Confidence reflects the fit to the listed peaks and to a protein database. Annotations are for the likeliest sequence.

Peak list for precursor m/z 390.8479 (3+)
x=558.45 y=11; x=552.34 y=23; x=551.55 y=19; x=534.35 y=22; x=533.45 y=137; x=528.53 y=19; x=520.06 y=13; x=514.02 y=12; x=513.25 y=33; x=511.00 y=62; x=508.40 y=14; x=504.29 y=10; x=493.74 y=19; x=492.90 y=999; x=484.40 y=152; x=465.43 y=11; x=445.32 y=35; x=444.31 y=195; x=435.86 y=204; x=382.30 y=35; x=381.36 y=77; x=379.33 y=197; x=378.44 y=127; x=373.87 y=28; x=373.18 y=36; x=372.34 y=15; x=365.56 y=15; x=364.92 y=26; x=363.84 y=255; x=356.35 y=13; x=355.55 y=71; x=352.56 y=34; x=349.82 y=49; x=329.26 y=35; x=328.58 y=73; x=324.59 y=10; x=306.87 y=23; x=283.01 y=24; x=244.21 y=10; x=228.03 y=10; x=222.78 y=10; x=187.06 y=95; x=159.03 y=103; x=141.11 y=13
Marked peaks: 378.44 y6 2+; 435.86 y7 2+; 492.90 y8 2+; 187.06 b2; 373.87 b7 2+; 283.01 b3-H2O; 159.03 a2
Top hit: DANDVC[Carbamidomethyl]AHIR [secure, 98%]
Chemical formula: C46H75N17O17S
Intensity explained: 47%
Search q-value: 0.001
Residues the ladder does not order: D1-A2, V5-A7, H8-R10

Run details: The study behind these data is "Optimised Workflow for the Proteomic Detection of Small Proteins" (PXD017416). Material from Bacillus subtilis subsp. subtilis str. 168 was analysed. The protein sample was treated with trypsin for digestion. The technique used to fragment the peptides was CID. Fragment tolerance: 0.5 m/z.